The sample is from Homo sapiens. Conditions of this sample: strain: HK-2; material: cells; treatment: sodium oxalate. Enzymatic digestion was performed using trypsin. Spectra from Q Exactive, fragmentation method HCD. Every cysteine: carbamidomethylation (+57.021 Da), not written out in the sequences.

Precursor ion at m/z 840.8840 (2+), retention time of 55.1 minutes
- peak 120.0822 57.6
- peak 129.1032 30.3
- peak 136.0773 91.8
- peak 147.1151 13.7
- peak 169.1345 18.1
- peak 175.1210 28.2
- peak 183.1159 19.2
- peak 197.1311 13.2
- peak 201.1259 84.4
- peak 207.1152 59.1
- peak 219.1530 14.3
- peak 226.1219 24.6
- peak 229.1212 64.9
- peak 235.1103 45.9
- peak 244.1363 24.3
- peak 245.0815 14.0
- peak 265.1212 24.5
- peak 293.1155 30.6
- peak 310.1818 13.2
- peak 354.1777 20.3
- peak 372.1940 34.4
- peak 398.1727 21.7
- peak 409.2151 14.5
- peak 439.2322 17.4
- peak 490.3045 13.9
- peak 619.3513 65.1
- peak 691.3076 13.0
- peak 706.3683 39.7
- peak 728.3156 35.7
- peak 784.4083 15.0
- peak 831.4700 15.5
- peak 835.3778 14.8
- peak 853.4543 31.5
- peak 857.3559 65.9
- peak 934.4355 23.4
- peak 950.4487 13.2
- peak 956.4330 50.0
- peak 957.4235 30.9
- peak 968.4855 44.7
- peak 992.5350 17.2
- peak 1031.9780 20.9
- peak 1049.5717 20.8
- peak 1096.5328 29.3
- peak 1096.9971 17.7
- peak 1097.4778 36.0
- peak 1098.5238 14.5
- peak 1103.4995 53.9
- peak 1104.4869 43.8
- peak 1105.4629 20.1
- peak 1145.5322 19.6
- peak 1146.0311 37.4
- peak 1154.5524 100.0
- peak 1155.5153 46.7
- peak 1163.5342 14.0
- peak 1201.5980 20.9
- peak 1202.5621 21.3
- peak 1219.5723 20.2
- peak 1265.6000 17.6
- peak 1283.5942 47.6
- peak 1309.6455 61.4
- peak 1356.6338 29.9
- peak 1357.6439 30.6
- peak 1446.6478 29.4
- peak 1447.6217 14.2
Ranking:
  SFYEGEDFSETLTR, 99%
Molecular formula: C74H105N17O28; Monoisotopic mass: 1679.7315 Da; Error: +13.1 ppm; Bonds covered: 9 of 13; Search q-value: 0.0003; Protein match: Endoplasmic reticulum chaperone BiP (HSPA5, P11021); Neutral mass: 1679.753 Da; Order not shown by the fragments: S1-F2, G5-E6, T11-T13
Fragment assignments: 1154.5524: y10, 136.0773: Y immonium, 619.3513: y5, 207.1152: a2, 120.0822: F immonium, 1283.5942: y11, 235.1103: b2, 968.4855: y8, 706.3683: y6, 853.4543: y7, 1446.6478: y12, 175.1210: y1, 398.1727: b3, 1265.6000: y11-H2O, 490.3045: y4, 950.4487: y8-H2O